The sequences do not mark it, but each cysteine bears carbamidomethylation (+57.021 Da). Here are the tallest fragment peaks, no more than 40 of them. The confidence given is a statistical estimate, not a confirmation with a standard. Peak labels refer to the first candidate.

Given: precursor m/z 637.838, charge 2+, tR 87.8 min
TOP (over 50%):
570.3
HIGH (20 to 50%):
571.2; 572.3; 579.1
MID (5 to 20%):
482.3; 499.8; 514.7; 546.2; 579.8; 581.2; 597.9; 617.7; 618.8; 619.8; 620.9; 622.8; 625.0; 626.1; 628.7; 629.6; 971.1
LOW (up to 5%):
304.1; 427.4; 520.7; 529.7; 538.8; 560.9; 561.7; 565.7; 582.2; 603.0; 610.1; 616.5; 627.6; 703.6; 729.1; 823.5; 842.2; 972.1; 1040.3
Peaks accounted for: y3 (304.1); y5 (546.2); b6 (597.9); b7 (729.1); b8 (842.2); b9 (971.1); b6-NH3 (581.2); b10-H2O (1040.3); precursor-H2O²⁺ (628.7); b6-NH3 iso1 (582.2); b9 iso1 (972.1)
Rank 1: EAVLNAMLESVV
Match confidence: very likely
Lower-ranked matches: nothing close
Modified residues: none
Matched intensity: 17%
Bond coverage: 4 of 11
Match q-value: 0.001
Observed mass: 1273.661 Da

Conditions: The protein sample was treated with trypsin for digestion. MS2 fragmentation method: CID. MS2 resolution: low (0.5 m/z tolerance).